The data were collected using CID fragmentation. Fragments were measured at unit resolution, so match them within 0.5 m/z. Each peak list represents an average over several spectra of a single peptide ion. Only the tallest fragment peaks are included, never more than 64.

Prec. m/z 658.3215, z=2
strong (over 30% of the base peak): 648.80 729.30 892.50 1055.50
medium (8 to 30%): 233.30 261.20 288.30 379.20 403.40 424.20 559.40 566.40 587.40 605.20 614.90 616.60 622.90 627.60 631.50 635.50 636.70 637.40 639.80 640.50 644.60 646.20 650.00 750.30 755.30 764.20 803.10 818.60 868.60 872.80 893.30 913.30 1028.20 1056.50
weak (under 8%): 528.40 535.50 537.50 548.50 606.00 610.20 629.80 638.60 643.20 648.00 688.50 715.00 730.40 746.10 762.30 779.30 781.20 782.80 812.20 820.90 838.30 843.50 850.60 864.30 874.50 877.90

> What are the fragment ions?
288.30 -> y2; 403.40 -> y3; 566.40 -> y4; 729.30 -> y5; 892.50 -> y6; 1055.50 -> y7; 528.40 -> y7 2+; 261.20 -> b2; 424.20 -> b3; 587.40 -> b4; 750.30 -> b5; 913.30 -> b6; 874.50 -> y6-H2O; 233.30 -> a2; 730.40 -> y5 isotope; 1056.50 -> y7 isotope

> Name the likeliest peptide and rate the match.
LFYYYYDLR
Match probability: 0.99
Other candidates: none in contention